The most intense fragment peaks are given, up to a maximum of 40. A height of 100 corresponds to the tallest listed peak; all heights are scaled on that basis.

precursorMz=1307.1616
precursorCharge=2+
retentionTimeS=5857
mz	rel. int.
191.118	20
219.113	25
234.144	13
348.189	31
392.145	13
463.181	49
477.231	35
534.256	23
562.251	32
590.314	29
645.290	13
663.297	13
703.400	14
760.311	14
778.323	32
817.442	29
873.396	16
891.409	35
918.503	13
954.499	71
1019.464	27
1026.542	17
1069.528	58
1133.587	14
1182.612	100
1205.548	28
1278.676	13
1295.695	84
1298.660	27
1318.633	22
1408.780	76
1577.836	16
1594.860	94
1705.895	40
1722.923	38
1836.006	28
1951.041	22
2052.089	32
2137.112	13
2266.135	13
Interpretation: AFEN[+0.9840]VTDLQWLILDHNLLENSK, almost certain
Modifications: deamidation on N4
Molecular formula: C118H181N29O38
Monoisotopic mass: 2612.3122 Da
Precursor mass error: -1.4 ppm
Intensity explained: 99%
Bonds covered: 18 of 21
Protein match: Lumican (LUM, P51884)
Protein positions: 85-106
Measured neutral mass: 2612.309 Da
Residues the ladder does not order: A1-F2, E3-N4, S21-K22
Peaks accounted for: 191.118 a2 | 219.113 b2 | 234.144 y2 | 348.189 y3 | 392.145 int. FEN[+0.9840] | 463.181 b4 | 477.231 y4 | 534.256 a5 | 562.251 b5 | 590.314 y5 | 645.290 b6-H2O | 663.297 b6 | 703.400 y6 | 760.311 b7-H2O | 778.323 b7 | 817.442 y7 | 873.396 b8-H2O | 891.409 b8 | 918.503 y15++ | 954.499 y8 | 1019.464 b9 | 1026.542 y17++ | 1069.528 y9 | 1182.612 y10 | 1205.548 b10 | 1278.676 y11-NH3 | 1295.695 y11 | 1298.660 parent-NH3++ | 1318.633 b11 | 1408.780 y12 | 1577.836 y13-NH3 | 1594.860 y13 | 1705.895 y14-NH3 | 1722.923 y14 | 1836.006 y15 | 1951.041 y16 | 2052.089 y17 | 2137.112 b18 | 2266.135 b19

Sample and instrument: The sample derives from Homo sapiens. Enzyme used for proteolysis: trypsin. The experiment used HCD for fragmentation.